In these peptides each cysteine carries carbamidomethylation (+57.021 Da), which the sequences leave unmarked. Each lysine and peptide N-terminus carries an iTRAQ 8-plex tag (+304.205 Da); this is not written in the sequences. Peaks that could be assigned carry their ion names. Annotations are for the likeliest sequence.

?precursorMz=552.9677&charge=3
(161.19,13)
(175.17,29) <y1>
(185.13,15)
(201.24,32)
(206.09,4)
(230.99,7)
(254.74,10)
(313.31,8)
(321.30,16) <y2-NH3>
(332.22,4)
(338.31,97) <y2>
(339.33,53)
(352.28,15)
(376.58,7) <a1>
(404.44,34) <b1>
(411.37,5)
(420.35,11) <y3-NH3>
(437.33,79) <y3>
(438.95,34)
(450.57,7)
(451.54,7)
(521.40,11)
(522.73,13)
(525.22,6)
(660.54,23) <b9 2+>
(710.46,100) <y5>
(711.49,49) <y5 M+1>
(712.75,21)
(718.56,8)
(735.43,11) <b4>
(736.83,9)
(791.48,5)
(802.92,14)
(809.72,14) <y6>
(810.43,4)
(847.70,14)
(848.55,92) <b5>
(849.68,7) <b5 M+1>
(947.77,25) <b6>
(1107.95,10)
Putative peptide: VTDDLVCLVYR 0.99
PTMs: only the fixed ones
Elemental formula: C66[13C]7H121N18[15N]O22S
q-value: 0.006
Order not shown by the fragments: T2-D4, C7-L8

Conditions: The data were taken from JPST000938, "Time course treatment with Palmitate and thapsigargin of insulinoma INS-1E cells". Sample from Rattus rattus. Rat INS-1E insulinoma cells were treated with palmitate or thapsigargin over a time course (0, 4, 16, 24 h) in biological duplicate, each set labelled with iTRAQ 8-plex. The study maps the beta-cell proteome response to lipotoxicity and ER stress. Conditions of this sample: material: INS-1E insulinoma cells; strain: INS-1E. Cleavage enzyme: trypsin. The measurements used LTQ Orbitrap Velos as the mass spectrometer and CID for fragmentation. Fragment m/z values are accurate only to about 0.5.